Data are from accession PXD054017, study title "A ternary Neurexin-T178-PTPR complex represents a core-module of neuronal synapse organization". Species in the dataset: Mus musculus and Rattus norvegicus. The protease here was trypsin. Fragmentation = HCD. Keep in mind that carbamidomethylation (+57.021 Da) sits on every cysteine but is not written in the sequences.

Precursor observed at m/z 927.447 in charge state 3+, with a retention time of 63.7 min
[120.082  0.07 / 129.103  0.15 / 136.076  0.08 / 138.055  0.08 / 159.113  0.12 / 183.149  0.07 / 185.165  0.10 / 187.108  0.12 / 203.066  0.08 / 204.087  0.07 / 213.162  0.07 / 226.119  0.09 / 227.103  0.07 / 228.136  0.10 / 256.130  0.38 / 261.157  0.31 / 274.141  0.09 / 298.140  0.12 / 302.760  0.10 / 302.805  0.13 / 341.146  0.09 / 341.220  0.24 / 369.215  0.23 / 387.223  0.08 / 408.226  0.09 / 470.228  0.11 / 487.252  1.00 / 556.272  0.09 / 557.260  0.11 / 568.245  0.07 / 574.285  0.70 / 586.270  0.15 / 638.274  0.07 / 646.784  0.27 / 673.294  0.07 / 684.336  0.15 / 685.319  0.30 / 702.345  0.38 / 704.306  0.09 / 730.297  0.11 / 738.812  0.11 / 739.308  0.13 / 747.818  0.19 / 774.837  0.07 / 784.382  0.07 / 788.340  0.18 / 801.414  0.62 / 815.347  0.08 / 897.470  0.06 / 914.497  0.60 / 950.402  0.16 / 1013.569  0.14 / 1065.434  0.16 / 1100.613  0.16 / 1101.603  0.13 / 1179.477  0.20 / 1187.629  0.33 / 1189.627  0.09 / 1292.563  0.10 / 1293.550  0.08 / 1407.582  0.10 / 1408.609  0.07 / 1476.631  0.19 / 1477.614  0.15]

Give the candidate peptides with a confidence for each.
TGPLGCSNYDNLDSVSSVLVQSPENK
Est. probability: 0.99

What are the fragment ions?
129.10 [y1-H2O], 136.08 [Y immonium], 159.11 [internal SV-CO], 185.17 [internal VL-CO], 187.11 [internal SV], 203.07 [internal DS], 213.16 [internal VL], 227.10 [internal PE], 228.14 [a3], 256.13 [b3], 261.16 [y2], 274.14 [internal SVS], 341.15 [internal PEN], 341.22 [a4], 369.22 [b4], 387.22 [internal SSVL], 408.23 [b5-H2O], 470.23 [y4-NH3], 487.25 [y4], 556.27 [y5-H2O], 557.26 [y5-NH3], 574.29 [y5], 586.27 [b6], 673.29 [b7], 684.34 [y6-H2O], 685.32 [y6-NH3], 702.35 [y6], 784.38 [y7-NH3], 801.41 [y7], 897.47 [y8-NH3], 914.50 [y8], 950.40 [b9], 1013.57 [y9], 1065.43 [b10], 1179.48 [b11], 1187.63 [y11], 1292.56 [b12], 1407.58 [b13]